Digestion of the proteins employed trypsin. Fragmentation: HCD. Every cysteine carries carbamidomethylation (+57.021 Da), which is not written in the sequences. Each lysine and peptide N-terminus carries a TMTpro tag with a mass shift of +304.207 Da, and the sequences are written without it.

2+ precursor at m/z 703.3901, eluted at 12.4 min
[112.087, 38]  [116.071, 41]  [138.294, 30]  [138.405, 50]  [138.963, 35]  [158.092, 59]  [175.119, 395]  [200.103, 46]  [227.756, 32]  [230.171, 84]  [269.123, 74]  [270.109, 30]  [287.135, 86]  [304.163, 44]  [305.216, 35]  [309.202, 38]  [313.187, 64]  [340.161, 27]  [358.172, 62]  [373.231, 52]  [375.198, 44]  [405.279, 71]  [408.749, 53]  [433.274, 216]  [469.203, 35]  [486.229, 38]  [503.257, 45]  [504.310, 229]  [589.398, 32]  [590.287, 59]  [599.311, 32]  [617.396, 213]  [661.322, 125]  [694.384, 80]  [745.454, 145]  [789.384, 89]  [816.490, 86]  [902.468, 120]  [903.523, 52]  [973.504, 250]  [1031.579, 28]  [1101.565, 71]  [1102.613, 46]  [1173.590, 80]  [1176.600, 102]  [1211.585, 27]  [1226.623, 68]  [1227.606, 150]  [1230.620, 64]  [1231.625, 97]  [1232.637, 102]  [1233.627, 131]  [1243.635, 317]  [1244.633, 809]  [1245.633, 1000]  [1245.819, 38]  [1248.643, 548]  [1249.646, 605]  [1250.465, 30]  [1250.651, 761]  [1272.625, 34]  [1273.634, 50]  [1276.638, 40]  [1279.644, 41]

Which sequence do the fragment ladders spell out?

Neutral mass 1404.766 Da (precursor m/z 703.3901, 2+).

Reading from the C-terminal end, the y series starts at water plus a proton (19.018):
y1 175.119: +156.101 = R
y2 304.163: +129.044 = E
y3 375.198: +71.035 = A
y4 503.257: +128.059 = Q
y5 590.287: +87.030 = S
y6 661.322: +71.035 = A
y7 789.384: +128.062 = Q
y8 902.468: +113.084 = L/I
y9 973.504: +71.036 = A
MH+ exceeds the last y ion by 432.27, corresponding to Q with the terminal +304.21

Stepping through the b ions from the N-terminus, beginning from a proton (1.007):
b1 433.274: +432.267 = Q with the terminal +304.21
b2 504.310: +71.036 = A
b3 617.396: +113.086 = L/I
b4 745.454: +128.058 = Q
b5 816.490: +71.036 = A
b6 903.523: +87.033 = S
b7 1031.579: +128.056 = Q
b8 1102.613: +71.034 = A
Last b ion to whole peptide (MH+, less water): 285.15 = a gap that could be E + R, or V + W

Peptide: QALQASQAER | calculated mass: 1404.765 Da. The steps do not tell L from I, so the letters chosen there are not shown by the ladders.

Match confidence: almost certain, 99%
Peak identities: imm. R-NH3 (112.087); y1-NH3+ (158.092); y1+ (175.119); y2-NH3+ (287.135); y2+ (304.163); intact tag (305.216); internal ALQ (313.187); y3-NH3+ (358.172); y3+ (375.198); a1+ (405.279); b1+ (433.274); y4-NH3+ (486.229); y4+ (503.257); b2+ (504.310); a3+ (589.398); y5+ (590.287); b3+ (617.396); y6+ (661.322); precursor-H2O++ (694.384); b4+ (745.454); y7+ (789.384); b5+ (816.490); y8+ (902.468); b6+ (903.523); y9+ (973.504); b7+ (1031.579); b8+ (1102.613)